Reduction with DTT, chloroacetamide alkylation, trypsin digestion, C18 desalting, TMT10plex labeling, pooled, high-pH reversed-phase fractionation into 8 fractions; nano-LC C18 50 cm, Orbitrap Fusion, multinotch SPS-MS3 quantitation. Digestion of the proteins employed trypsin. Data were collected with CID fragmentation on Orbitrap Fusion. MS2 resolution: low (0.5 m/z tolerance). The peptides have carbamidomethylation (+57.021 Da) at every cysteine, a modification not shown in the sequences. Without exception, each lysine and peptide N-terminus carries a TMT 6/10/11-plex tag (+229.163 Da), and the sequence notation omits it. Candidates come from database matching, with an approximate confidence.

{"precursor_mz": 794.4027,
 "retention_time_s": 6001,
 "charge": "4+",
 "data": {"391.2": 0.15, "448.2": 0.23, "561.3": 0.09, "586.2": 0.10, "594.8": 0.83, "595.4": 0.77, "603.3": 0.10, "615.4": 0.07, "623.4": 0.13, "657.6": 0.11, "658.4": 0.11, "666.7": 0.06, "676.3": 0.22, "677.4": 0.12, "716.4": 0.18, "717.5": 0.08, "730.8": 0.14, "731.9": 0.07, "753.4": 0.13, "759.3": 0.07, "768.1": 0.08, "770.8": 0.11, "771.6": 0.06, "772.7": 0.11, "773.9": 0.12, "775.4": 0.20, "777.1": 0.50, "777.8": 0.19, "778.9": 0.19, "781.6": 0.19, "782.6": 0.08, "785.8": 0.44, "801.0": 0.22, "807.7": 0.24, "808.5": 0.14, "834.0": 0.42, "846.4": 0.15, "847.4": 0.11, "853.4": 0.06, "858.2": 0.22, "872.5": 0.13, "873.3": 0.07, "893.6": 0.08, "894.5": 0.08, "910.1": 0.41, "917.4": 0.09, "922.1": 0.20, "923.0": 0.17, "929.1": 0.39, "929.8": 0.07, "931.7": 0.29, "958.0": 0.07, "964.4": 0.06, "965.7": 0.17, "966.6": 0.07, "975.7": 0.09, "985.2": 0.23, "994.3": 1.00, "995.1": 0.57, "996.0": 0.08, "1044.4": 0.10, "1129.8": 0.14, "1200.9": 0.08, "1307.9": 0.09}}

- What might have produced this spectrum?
  SSAQLSDGNVGSGATGSRPEGLAAVDIGSER
Confidence: firm

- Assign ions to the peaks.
  391.2	y3
448.2	y4
561.3	y5
676.3	y6
775.4	y7
846.4	y8
917.4	y9
807.7	y16(2+)
893.6	y18(2+)
922.1	y19(2+)
965.7	y20(2+)
994.3	y21(2+)
753.4	y24(3+)
603.3	b4
716.4	b5
594.8	b10(2+)
781.6	b15(2+)
853.4	b17(2+)
931.7	b18(2+)
1044.4	b20(2+)
1129.8	b22(2+)
1200.9	b24(2+)
1307.9	b26(2+)
658.4	y6-18
801.0	b16-18(2+)
858.2	y17(2+) or y27(3+)
677.4	y6 M+1
717.5	b5 M+1